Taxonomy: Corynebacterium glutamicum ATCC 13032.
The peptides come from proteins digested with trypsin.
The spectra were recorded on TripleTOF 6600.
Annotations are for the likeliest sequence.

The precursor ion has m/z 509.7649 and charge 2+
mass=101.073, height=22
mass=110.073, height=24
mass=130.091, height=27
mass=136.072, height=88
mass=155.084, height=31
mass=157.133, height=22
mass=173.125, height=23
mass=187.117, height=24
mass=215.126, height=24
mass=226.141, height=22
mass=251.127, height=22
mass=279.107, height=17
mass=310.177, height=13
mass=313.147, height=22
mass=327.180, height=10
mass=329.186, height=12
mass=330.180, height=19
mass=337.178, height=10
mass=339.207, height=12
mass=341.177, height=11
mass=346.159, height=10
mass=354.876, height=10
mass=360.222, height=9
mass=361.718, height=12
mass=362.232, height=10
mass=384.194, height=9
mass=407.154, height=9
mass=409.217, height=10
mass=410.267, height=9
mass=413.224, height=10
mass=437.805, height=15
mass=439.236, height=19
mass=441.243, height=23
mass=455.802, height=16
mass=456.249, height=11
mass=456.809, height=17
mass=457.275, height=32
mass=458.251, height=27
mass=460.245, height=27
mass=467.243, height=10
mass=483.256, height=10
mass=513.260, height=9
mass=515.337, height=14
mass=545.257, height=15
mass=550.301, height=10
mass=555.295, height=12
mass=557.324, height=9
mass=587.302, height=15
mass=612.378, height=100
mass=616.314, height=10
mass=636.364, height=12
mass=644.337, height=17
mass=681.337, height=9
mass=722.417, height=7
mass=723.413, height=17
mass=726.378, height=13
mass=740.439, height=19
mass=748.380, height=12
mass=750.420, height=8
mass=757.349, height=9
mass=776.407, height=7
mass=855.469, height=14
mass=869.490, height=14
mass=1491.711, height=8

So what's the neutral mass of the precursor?
Applying (m/z − 1.00728) × 2 yields 1017.515 Da.

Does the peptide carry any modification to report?
No, none.

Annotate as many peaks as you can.
515.337: y5 | 612.378: y6 | 740.439: y7 | 855.469: y8 | 407.154: b3 | 723.413: y7-NH3

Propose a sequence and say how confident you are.
#1 YDQPGLGLR | 0.90

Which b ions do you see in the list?
b3.

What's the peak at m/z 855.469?
m/z 855.469 is due to y8, that is, the last 8 residues (DQPGLGLR), charge 1+.